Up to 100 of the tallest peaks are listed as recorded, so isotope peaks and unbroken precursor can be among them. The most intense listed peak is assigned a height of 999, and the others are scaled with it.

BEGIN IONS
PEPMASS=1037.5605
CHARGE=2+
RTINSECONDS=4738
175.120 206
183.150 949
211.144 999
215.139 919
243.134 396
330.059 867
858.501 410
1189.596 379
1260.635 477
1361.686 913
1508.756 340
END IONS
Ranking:
* ELLPIFTAESDQLELLSR (0.90)
Error: +3.4 ppm | Matched intensity: 87% | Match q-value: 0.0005 | Neutral mass: 2073.106 Da | Residues whose order the peaks leave open: E1-L2, L3-I5, E9-D11, Q12-S17
Ion assignments:
y_1+ 175.120
y_7+ 858.501
y_10+ 1189.596
y_11+ 1260.635
y_12+ 1361.686
y_13+ 1508.756
b_2+ 243.134
a_2+ 215.139
internal LP-CO 183.150
internal LP 211.144

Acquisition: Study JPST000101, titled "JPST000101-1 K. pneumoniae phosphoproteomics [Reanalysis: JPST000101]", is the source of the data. Organism: Klebsiella pneumoniae. Sample conditions: extract: phosphopeptide enrichment. Digestion protease: trypsin. The mass spectrometer used for acquisition was TripleTOF 5600.